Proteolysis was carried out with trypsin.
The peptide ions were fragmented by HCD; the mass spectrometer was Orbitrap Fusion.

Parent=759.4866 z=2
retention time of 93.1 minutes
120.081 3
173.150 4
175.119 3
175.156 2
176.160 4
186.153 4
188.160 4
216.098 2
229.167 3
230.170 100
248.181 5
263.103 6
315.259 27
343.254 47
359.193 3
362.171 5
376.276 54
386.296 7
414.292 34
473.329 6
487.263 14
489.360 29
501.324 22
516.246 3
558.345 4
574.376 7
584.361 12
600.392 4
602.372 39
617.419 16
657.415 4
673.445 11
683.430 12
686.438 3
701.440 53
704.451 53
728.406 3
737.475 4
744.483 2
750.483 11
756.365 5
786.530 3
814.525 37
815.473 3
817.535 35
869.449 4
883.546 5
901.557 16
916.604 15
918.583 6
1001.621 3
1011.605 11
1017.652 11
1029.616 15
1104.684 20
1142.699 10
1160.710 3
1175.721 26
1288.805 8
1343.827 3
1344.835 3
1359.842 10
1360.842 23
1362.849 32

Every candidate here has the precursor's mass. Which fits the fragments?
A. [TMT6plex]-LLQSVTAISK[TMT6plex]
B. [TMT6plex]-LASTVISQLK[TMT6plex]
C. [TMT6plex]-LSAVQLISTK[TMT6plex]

B
The counts of b and y ions that match are 4 for A, 18 for B and 8 for C.

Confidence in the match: very strong, 99%
Fragment ions: y1 at 376.28 | y2 at 489.36 | y3 at 617.42 | y4 at 704.45 | y5 at 817.54 | y6 at 916.60 | y7 at 1017.65 | y8 at 1104.68 | y9 at 1175.72 | b1 at 343.25 | b2 at 414.29 | b3 at 501.32 | b4 at 602.37 | b5 at 701.44 | b6 at 814.53 | b7 at 901.56 | b8 at 1029.62 | b9 at 1142.70 | y3-17 at 600.39 | y4-18 at 686.44 | b4-18 at 584.36 | b5-18 at 683.43 | b7-18 at 883.55 | b8-18 at 1011.61 | a1 at 315.26 | a2 at 386.30 | a3 at 473.33 | a4 at 574.38 | a5 at 673.45 | a6 at 786.53 | a8 at 1001.62 | parent-18^2+ at 750.48 | int. SQ at 216.10 | int. ASTV at 359.19 | tag ion at 230.17